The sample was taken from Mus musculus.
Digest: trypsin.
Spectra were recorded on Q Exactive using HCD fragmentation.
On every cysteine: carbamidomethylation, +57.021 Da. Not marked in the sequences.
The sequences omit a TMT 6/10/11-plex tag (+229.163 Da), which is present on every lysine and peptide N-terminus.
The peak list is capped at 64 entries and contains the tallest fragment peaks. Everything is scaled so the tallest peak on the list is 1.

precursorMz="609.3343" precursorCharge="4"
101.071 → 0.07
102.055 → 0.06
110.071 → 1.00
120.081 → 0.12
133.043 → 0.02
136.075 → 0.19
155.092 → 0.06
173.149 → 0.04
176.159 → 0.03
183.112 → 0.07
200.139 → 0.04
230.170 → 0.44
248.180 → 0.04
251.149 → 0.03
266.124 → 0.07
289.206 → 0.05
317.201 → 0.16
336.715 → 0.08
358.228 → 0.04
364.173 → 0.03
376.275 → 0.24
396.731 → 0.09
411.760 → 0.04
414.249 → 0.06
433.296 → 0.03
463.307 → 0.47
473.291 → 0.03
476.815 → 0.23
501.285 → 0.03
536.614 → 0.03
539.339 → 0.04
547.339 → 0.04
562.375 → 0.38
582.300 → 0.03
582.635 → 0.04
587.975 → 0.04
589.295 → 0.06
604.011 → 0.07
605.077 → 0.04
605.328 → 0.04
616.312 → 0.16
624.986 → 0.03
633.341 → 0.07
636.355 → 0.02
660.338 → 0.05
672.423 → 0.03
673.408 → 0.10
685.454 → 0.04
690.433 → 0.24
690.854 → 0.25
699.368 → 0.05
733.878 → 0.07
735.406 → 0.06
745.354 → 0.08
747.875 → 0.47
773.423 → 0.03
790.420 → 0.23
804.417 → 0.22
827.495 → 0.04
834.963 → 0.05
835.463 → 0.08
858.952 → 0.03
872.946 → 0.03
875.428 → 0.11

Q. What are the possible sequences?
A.
1) SPSDEYKDNLHQVSK, probability 99%

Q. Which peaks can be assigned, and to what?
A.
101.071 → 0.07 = imm Q
102.055 → 0.06 = imm E
110.071 → 1.00 = imm H
120.081 → 0.12 = ?
133.043 → 0.02 = ?
136.075 → 0.19 = imm Y
155.092 → 0.06 = ?
173.149 → 0.04 = ?
176.159 → 0.03 = ?
183.112 → 0.07 = ?
200.139 → 0.04 = ?
230.170 → 0.44 = tag ion
248.180 → 0.04 = ?
251.149 → 0.03 = int(LH)
266.124 → 0.07 = int(HQ)
289.206 → 0.05 = a1
317.201 → 0.16 = b1
336.715 → 0.08 = y4-H2O^2
358.228 → 0.04 = ?
364.173 → 0.03 = ?
376.275 → 0.24 = y1
396.731 → 0.09 = ?
411.760 → 0.04 = ?
414.249 → 0.06 = b2
433.296 → 0.03 = ?
463.307 → 0.47 = y2
473.291 → 0.03 = a3
476.815 → 0.23 = ?
501.285 → 0.03 = b3
536.614 → 0.03 = ?
539.339 → 0.04 = ?
547.339 → 0.04 = ?
562.375 → 0.38 = y3
582.300 → 0.03 = b11^3
582.635 → 0.04 = b11^3 M+1
587.975 → 0.04 = ?
589.295 → 0.06 = ?
604.011 → 0.07 = ?
605.077 → 0.04 = precursor-NH3^4
605.328 → 0.04 = precursor-NH3^4 M+1
616.312 → 0.16 = b4
624.986 → 0.03 = b12^3
633.341 → 0.07 = b7^2
636.355 → 0.02 = int(YKD)
660.338 → 0.05 = ?
672.423 → 0.03 = y4-H2O
673.408 → 0.10 = y4-NH3
685.454 → 0.04 = ?
690.433 → 0.24 = y4
690.854 → 0.25 = b8^2
699.368 → 0.05 = ?
733.878 → 0.07 = ?
735.406 → 0.06 = ?
745.354 → 0.08 = b5
747.875 → 0.47 = b9^2
773.423 → 0.03 = ?
790.420 → 0.23 = ?
804.417 → 0.22 = b10^2
827.495 → 0.04 = y5
834.963 → 0.05 = ?
835.463 → 0.08 = ?
858.952 → 0.03 = ?
872.946 → 0.03 = b11^2
875.428 → 0.11 = ?

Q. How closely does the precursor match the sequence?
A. Expected m/z 609.3350; deviation -1.1 ppm.